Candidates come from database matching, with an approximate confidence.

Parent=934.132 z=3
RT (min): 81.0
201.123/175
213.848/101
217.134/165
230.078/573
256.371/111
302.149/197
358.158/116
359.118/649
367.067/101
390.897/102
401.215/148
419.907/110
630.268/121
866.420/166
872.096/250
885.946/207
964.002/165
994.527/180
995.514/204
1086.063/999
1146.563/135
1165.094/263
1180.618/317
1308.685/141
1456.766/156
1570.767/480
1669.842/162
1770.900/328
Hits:
* NDELGTPFGVTVDFQSVKDNTFTLR, probability 99%
Calculated monoisotopic mass: 2799.3715 Da
Share of listed intensity explained: 79%
Bonds covered: 12 of 24
From protein: glycine--tRNA ligase (ASPBRDRAFT_58086, A0A1L9UB14)
Position in protein: 587-611
Taxon: Aspergillus brasiliensis
Residues the ladder does not order: N1-D2, G5-T6, P7-F8, G9-V10, D13-F14, S16-V17, D19-R25
Matched peaks: 1086.063 [y19^2] | 359.118 [b3] | 230.078 [b2] | 1570.767 [y13] | 1770.900 [y15] | 1180.618 [y10] | 1165.094 [y21^2] | 885.946 [y15^2] | 302.149 [internal-PFG] | 994.527 [y8] | 201.123 [internal-VT] | 866.420 [y7] | 964.002 [y17^2] | 1669.842 [y14] | 401.215 [internal-PFGV] | 1308.685 [y11] | 630.268 [b6] | 358.158 [internal-DEL]

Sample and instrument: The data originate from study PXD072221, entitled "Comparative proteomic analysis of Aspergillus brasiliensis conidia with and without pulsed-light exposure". Species sampled: Aspergillus brasiliensis CBS 101740. The sample: strain: CBS 101740; material: conidia; treatment: untreated control; dose: 0 J/cm2. Digestion enzyme: trypsin. Instrument | Q Exactive HF.